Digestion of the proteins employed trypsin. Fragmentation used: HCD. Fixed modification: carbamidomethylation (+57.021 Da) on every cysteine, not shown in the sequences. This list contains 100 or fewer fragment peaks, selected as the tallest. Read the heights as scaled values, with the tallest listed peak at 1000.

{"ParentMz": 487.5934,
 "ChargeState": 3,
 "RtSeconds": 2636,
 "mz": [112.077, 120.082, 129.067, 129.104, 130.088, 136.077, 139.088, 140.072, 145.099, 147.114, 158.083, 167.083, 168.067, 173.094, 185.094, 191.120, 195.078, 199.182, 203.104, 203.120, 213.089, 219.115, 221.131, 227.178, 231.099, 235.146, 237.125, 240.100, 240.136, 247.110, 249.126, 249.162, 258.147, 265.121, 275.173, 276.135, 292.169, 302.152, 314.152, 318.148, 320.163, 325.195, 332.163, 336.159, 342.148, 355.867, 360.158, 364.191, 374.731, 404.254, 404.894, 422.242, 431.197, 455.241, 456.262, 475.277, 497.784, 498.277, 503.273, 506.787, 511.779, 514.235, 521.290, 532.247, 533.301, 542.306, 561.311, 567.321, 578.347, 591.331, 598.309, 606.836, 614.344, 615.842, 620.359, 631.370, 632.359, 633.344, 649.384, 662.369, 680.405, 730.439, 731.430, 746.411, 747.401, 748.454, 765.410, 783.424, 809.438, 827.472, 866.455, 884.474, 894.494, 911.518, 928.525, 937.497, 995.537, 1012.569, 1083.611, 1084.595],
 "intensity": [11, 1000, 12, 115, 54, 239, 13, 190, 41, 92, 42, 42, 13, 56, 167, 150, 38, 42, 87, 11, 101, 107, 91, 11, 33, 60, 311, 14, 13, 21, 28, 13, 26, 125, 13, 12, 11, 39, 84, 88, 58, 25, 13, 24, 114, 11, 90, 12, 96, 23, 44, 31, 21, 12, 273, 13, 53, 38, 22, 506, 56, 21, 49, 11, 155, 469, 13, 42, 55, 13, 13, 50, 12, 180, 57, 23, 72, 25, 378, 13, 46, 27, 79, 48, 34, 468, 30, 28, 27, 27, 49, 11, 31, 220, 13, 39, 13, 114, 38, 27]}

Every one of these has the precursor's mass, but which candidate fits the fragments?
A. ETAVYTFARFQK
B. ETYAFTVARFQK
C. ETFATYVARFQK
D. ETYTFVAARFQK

Candidate C: ETFATYVARFQK.

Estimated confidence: 99%
Peak identities: 120.08 = immonium F, 129.10 = y1-H2O, 130.09 = y1-NH3, 136.08 = immonium Y, 145.10 = int. AT-CO, 147.11 = y1, 173.09 = int. AT, 191.12 = int. FA-CO, 203.10 = a2, 213.09 = b2-H2O, 219.12 = int. FA, 221.13 = int. TF-CO, 231.10 = b2, 237.13 = int. TY-CO, 247.11 = int. TY-H2O, 249.13 = int. TF, 258.15 = y2-NH3, 265.12 = int. TY, 275.17 = y2, 276.14 = int. FQ, 302.15 = int. TFA-H2O, 318.15 = int. ATY-H2O, 320.16 = int. TFA, 325.20 = y5++, 336.16 = int. ATY, 360.16 = b3-H2O, 364.19 = int. TYV, 374.73 = y6++, 422.24 = y3, 431.20 = b4-H2O, 456.26 = y7++, 497.78 = y8-H2O++, 498.28 = y8-NH3++, 503.27 = int. ARFQ, 506.79 = y8++, 532.25 = b5-H2O, 533.30 = y9-H2O++, 542.31 = y9++, 578.35 = y4, 606.84 = y10-H2O++, 615.84 = y10++, 632.36 = y5-NH3, 649.38 = y5, 731.43 = y6-NH3, 748.45 = y6, 894.49 = y7-NH3, 911.52 = y7, 995.54 = y8-NH3, 1012.57 = y8, 1083.61 = y9